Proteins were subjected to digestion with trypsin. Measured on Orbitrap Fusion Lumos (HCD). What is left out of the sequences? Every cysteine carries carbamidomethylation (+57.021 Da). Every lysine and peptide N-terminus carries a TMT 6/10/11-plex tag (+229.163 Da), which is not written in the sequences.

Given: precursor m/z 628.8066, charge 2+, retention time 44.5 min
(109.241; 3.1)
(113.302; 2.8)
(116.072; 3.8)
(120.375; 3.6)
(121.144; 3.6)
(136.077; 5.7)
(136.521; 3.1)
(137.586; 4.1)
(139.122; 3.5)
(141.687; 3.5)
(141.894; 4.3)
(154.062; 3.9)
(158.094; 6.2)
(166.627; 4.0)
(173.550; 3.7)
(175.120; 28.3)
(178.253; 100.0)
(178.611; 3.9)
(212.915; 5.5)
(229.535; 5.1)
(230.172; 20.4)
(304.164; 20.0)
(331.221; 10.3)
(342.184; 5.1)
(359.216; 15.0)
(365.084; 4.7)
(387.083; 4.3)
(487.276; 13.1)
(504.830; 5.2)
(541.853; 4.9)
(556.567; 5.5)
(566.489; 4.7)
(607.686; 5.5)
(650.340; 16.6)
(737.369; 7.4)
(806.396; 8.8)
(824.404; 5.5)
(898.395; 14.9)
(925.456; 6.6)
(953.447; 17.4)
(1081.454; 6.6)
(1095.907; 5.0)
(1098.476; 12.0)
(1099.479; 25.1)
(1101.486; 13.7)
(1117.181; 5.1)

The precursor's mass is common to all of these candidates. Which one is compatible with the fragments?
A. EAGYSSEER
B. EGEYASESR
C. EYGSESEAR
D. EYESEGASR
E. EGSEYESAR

A fits best. In terms of matched b and y ions, the counts are 9 for A, 3 for B, 3 for C, 3 for D and 3 for E.

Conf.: 0.99
Marked peaks: 175.12 is y1 +R | 304.16 is y2 +E | 898.40 is y8 | 359.22 is b1 +E | 487.28 is b3 +AG | 650.34 is b4 +Y | 737.37 is b5 +S | 824.40 is b6 +S | 953.45 is b7 +E | 158.09 is y1-NH3 | 806.40 is b6-H2O | 331.22 is a1 | 925.46 is a7 | 136.08 is imm Y | 230.17 is cleaved tag